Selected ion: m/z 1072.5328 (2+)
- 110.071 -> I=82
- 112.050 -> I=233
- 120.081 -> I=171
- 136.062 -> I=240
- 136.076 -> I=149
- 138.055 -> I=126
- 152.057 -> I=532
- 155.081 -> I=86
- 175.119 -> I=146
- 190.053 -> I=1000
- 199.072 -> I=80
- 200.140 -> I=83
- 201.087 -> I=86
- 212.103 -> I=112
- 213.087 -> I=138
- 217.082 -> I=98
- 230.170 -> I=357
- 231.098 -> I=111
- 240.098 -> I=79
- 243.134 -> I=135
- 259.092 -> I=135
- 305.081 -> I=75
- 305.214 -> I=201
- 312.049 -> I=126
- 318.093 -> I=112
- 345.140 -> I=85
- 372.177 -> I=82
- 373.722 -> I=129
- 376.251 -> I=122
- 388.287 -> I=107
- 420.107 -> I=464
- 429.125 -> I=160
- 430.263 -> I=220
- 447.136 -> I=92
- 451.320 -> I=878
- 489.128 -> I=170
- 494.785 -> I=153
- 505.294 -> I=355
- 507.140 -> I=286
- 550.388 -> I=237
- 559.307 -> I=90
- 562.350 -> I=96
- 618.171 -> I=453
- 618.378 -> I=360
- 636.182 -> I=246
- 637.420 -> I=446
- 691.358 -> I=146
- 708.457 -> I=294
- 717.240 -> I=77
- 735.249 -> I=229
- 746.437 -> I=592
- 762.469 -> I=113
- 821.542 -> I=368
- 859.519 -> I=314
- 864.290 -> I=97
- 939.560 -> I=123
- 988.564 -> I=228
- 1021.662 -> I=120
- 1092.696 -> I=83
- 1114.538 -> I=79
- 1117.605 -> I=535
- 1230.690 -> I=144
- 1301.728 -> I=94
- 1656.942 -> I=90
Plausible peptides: {"[+42.0106]-M[+15.9949]DDSEVESTASILASVK[+304.2071]": "99%"}
Cleavages seen: 14 of 16
From protein: Catenin delta-1 (CTNND1, O60716)
Protein positions: 1-17
Taxon: Homo sapiens
Precursor neutral mass: 2143.051 Da
Matched peaks: 190.053 = b1, 199.072 = internal-SE-18, 217.082 = internal-SE, 305.081 = b2, 305.214 = cleaved tag, 318.093 = internal-DDS, 420.107 = b3, 447.136 = internal-DDSE, 451.320 = y1, 489.128 = b4-18, 507.140 = b4, 550.388 = y2, 618.171 = b5-18, 636.182 = b5, 637.420 = y3, 708.457 = y4, 717.240 = b6-18, 735.249 = b6, 746.437 = y12-17^2, 821.542 = y5, 864.290 = b7, 1021.662 = y7, 1092.696 = y8

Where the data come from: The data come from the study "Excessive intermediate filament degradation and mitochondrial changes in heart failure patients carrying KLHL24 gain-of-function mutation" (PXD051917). The sample originates from Homo sapiens. The peptides result from digestion with trypsin. The instrument in this experiment was Orbitrap Exploris 480; ions were fragmented by HCD.